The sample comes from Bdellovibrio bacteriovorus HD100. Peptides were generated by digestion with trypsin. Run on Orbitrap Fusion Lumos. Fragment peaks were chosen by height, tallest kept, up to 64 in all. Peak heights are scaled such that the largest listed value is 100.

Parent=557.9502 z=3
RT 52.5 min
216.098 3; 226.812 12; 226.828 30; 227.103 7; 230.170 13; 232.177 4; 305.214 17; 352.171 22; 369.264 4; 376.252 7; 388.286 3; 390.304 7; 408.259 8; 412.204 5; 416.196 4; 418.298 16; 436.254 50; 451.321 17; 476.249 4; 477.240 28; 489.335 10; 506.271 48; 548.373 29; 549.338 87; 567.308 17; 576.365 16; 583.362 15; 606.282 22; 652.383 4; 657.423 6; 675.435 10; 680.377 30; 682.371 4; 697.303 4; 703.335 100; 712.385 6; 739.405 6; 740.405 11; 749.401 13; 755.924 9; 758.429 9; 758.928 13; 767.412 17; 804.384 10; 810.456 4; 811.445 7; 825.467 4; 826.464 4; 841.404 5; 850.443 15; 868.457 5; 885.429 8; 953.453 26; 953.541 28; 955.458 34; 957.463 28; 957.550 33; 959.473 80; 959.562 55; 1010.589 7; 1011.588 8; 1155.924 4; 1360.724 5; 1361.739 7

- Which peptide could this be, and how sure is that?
  (tmtpro)-MIMSTTPESQSR
How sure: very high

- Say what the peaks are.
  477.240 y4 | 606.282 y5 | 703.335 y6 | 352.171 y6(2+) | 804.384 y7 | 436.254 b1 | 549.338 b2 | 680.377 b3 | 767.412 b4 | 868.457 b5 | 749.401 b4-H2O | 850.443 b5-H2O | 408.259 a1 | 652.383 a3 | 305.214 intact tag

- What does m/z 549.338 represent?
  m/z 549.338 is b2: the first 2 residues (MI), charge 1+.

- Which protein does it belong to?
  UvrABC system protein A (uvrA, Q6MRC9), residues 749 to 760.

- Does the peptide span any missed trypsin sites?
  Zero missed sites.

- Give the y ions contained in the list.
  y4, y5, y6 and y7.